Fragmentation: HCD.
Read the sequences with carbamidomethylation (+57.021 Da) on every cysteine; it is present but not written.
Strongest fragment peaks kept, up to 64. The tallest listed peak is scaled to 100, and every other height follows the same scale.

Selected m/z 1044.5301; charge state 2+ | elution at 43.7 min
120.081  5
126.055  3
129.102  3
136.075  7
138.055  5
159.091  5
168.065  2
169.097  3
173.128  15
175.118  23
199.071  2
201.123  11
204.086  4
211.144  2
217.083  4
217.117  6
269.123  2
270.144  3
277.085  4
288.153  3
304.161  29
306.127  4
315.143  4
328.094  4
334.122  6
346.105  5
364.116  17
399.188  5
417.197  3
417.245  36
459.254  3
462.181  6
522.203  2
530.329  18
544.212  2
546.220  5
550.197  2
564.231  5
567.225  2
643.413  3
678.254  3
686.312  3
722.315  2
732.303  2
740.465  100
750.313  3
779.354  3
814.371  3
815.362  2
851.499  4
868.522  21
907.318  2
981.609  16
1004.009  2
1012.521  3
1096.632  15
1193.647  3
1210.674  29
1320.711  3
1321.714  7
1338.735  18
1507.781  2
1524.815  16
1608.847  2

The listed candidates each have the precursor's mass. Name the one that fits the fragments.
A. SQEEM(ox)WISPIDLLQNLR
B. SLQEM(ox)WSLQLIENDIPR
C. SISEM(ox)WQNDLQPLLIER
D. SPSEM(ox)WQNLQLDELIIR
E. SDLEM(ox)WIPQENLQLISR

C

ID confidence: 0.99
Identified fragments: Imm-W (159.091), a2+ (173.128), y1+ (175.118), int. SE-H2O (199.071), b2+ (201.123), int. PL (211.144), int. SE (217.083), b3-H2O+ (270.144), int. EM(ox) (277.085), b3+ (288.153), y2+ (304.161), int. M(ox)W-CO (306.127), int. WQ (315.143), int. M(ox)W (334.122), int. SEM(ox)-H2O (346.105), int. SEM(ox) (364.116), b4-H2O+ (399.188), b4+ (417.197), y3+ (417.245), int. M(ox)WQ (462.181), y4+ (530.329), int. WQND (544.212), b5-H2O+ (546.220), int. SEM(ox)W (550.197), b5+ (564.231), y5+ (643.413), b6-CH4SO+ (686.312), a6+ (722.315), b6-H2O+ (732.303), y6+ (740.465), b6+ (750.313), b7-CH4SO+ (814.371), y7-NH3+ (851.499), y7+ (868.522), y8+ (981.609), prec-CH4SO++ (1012.521), y9+ (1096.632), y10-NH3+ (1193.647), y10+ (1210.674), y11-NH3+ (1321.714), y11+ (1338.735), y12-NH3+ (1507.781), y12+ (1524.815)